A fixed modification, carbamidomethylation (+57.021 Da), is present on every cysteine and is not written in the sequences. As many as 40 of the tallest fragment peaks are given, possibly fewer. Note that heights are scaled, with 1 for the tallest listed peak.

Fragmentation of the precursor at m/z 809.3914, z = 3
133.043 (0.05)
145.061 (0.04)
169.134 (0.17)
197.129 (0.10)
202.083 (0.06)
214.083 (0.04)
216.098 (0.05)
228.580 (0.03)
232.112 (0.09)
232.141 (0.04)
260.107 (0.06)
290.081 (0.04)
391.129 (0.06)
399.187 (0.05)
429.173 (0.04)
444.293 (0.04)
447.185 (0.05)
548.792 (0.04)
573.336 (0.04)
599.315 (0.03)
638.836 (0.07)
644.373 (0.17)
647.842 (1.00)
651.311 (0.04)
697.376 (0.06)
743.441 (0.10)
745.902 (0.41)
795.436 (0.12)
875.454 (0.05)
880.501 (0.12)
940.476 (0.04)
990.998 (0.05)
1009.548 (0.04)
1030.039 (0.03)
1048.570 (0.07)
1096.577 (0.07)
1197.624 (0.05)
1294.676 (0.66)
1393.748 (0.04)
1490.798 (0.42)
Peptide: GSSNTTECVPVPTSEHVAEIVGR
Probability correct: 99%
Also possible: none close
Modifications: only the fixed ones; Molecular formula: C100H164N30O38S; Backbone bonds with an ion: 16 of 22; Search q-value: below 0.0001; Protein match: RNA-binding protein MEX3A (MEX3A, A1L020); Residues: 128-150; Observed mass: 2425.152 Da; Order not shown by the fragments: G1-S2, S3-T5, T6-E7, I20-V21, G22-R23
Fragment ions: y12++ 647.842, y12+ 1294.676, y14+ 1490.798, y14++ 745.902, internal VP-CO 169.134, y6+ 644.373, y15++ 795.436, y8+ 880.501, y7+ 743.441, internal VP 197.129, internal CV-CO 232.112, y12-H2O++ 638.836, y10+ 1096.577, internal CV 260.107, y13++ 697.376, internal TEC 391.129, internal SN 202.083, y11+ 1197.624, b5+ 447.185, internal NT 216.098, C(cam) immonium 133.043, y16++ 875.454, y2+ 232.141, internal EC 290.081, b5-H2O+ 429.173, y4+ 444.293, y5+ 573.336, b3-H2O+ 214.083, y10++ 548.792, y13+ 1393.748, internal PTSEHV 651.311, y9+ 1009.548, b2+ 145.061, y11++ 599.315

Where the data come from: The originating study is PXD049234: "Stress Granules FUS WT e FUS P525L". The material is from Homo sapiens. Enzymatic digestion was performed using trypsin. Spectra were acquired by HCD fragmentation; the instrument was Orbitrap Exploris 480.